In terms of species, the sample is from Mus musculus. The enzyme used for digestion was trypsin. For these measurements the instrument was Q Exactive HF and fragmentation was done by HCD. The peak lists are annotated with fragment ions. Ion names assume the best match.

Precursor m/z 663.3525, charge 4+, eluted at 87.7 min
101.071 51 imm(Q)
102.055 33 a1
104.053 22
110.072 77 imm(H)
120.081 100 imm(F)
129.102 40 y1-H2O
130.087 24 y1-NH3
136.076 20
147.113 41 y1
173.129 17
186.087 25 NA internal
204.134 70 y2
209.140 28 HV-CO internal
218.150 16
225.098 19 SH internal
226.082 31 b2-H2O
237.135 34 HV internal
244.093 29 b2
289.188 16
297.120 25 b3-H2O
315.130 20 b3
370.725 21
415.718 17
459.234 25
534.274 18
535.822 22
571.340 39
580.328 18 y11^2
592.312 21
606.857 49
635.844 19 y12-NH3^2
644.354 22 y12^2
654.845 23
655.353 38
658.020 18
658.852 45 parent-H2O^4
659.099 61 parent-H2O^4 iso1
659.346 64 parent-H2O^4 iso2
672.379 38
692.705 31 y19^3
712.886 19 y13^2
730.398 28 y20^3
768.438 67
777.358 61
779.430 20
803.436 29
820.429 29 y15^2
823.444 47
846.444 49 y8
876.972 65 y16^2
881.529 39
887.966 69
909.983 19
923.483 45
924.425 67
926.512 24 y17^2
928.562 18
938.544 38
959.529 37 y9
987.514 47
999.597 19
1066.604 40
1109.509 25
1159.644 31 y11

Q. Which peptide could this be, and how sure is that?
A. ENAFLSHVISQHQSLLGNIRSDGK (confidence 99%)

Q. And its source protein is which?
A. ATP synthase F(1) complex subunit alpha, mitochondrial (Atp5f1a, Q03265), residues 508 to 531.

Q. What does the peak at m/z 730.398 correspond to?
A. Ion y20^3 is the peak at m/z 730.398: the last 20 residues (LSHVISQHQSLLGNIRSDGK), charge 3+.

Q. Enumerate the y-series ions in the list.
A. y1, y2, y8, y9, y11, y12, y13, y15, y16, y17, y19 and y20.

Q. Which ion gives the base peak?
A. m/z 120.081 is due to imm(F), that is, the immonium ion of phenylalanine.